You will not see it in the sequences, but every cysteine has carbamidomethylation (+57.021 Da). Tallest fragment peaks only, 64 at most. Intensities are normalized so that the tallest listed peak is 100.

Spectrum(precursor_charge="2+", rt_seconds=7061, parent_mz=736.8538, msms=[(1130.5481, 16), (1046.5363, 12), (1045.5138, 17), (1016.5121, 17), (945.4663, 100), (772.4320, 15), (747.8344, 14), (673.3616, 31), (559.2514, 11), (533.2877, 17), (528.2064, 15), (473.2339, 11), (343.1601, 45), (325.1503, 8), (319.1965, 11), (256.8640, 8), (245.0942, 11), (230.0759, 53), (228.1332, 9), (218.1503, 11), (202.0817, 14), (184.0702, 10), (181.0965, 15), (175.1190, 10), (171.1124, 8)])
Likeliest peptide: NDLNAPWEDVTAK
Certainty: firm, 99%
Lower-ranked matches: nothing close
PTMs: none
Calculated monoisotopic mass: 1471.6943 Da
Share of listed intensity explained: 67%
Bond coverage: 7 of 12
Measured neutral mass: 1471.693 Da
Annotation: 218.1503 y2; 319.1965 y3; 533.2877 y5; 945.4663 y8; 473.2339 y8²⁺; 1016.5121 y9; 1130.5481 y10; 230.0759 b2; 343.1601 b3; 325.1503 b3-H2O; 202.0817 a2; 228.1332 LN internal; 528.2064 PWED internal

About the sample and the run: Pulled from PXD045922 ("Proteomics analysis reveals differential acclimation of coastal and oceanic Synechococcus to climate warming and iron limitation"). Experimental condition: organism: Synechococcus sp; material: cells; medium: Aquil synthetic seawater. enzyme=trypsin. Spectra from Q Exactive.